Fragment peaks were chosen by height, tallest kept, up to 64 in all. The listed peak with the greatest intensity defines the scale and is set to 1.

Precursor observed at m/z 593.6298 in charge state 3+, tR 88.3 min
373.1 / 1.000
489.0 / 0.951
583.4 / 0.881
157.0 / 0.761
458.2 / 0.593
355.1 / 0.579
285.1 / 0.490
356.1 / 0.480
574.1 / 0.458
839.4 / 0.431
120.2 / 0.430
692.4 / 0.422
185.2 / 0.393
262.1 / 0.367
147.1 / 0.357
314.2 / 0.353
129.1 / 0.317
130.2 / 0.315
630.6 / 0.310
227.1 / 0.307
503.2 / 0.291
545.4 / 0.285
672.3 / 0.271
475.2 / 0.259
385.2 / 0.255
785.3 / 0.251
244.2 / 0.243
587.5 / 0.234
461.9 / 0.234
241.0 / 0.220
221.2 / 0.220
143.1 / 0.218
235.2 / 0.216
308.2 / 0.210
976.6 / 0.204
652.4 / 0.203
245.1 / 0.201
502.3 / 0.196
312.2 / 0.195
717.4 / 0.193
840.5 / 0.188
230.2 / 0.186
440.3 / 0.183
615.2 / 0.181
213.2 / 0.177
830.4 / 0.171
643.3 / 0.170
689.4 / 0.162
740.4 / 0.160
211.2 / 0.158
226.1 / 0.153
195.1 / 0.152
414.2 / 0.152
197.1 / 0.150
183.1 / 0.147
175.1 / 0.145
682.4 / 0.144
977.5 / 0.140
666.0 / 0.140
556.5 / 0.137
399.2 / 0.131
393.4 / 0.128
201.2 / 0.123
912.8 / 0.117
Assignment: QEDFIGIHFFSPVDK
Confidence in the match: very strong
Could also be: none
Mods: none | Elemental formula: C84H119N19O24 | Monoisotopic mass: 1777.8675 Da | Error: +0.0 ppm | Intensity explained: 45% | Protein's organism: Mycolicibacterium smegmatis | Measured neutral mass: 1777.868 Da
Identified fragments:
Imm-F	120.2
y1-H2O	129.1
y1	147.1
b2-NH3	241.0
y2	262.1
b3-H2O	355.1
b3	373.1
b7-H2O(2+)	393.4
y4	458.2
b8-H2O(2+)	461.9
y8(2+)	489.0
y5 or y9(2+)	545.4
y10(2+)	574.1
b5-H2O	615.2
y11(2+)	630.6
b11-H2O(2+)	652.4
b6-H2O	672.3
y6	692.4
y7	839.4
y7 isotope	840.5
y8	976.6
y8 isotope	977.5

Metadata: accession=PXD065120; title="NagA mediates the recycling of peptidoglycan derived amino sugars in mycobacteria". The origin of the sample is Mycolicibacterium smegmatis. Digestion was done with trypsin. Which instrument? Orbitrap Fusion. Fragment tolerance: 0.5 m/z.